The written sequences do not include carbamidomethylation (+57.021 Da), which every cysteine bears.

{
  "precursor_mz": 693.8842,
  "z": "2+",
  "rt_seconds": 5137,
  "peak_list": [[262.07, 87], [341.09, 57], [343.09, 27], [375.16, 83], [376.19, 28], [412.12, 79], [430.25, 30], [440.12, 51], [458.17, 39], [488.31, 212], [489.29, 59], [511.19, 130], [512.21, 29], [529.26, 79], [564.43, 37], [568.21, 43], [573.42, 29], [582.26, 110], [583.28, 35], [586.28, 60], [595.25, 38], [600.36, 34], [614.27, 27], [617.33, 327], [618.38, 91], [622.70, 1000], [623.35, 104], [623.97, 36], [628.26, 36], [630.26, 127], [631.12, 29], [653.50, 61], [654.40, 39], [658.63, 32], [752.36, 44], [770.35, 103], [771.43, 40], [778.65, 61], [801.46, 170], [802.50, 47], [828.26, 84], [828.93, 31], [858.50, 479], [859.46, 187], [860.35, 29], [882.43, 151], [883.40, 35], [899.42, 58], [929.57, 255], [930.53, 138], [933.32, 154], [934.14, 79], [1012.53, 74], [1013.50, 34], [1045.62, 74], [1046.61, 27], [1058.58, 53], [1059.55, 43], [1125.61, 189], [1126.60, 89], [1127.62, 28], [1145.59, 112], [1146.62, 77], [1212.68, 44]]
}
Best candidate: AAVSEAGIAEILSR - 0.99
PTMs: none
Formula: C59H103N17O21
Monoisotopic mass: 1385.7514 Da
Intensity explained: 77%
Bond coverage: 11 of 13
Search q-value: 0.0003
Source protein: P97 cilium adhesin paralog (mhp271, Q601D1)
Residues: 575-588
Neutral mass: 1385.754 Da
Residues whose order the peaks leave open: I8-A9
Peak annotations:
262.07	y2
375.16	y3
488.31	y4
617.33	y5
801.46	y7
858.50	y8
929.57	y9
1058.58	y10
1145.59	y11
573.42	y11(2+)
622.70	y12(2+)
458.17	b5
529.26	b6
586.28	b7
770.35	b9
899.42	b10
1012.53	b11
1125.61	b12
1212.68	b13
600.36	y5-NH3
440.12	b5-H2O
511.19	b6-H2O
568.21	b7-H2O
752.36	b9-H2O
882.43	b10-NH3
430.25	a5
376.19	y3 iso1
489.29	y4 iso1
618.38	y5 iso1
771.43	b9 iso1
802.50	y7 iso1
859.46	y8 iso1
883.40	b10-NH3 iso1
930.53	y9 iso1
1013.50	b11 iso1
1059.55	y10 iso1
1126.60	b12 iso1
1146.62	y11 iso1

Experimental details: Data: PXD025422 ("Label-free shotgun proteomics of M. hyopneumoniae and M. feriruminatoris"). Organisms in this study: Mesomycoplasma hyopneumoniae 232 and Mycoplasma feriruminatoris. Sample details: strain: 232; material: cells; medium: Hayflick medium without glucose with 0.5% sodium pyruvate; time: 48 h growth. Cleaved with trypsin. Instrument: LTQ Orbitrap Velos; fragmentation: CID. The fragment scans are low resolution (about ±0.5 m/z).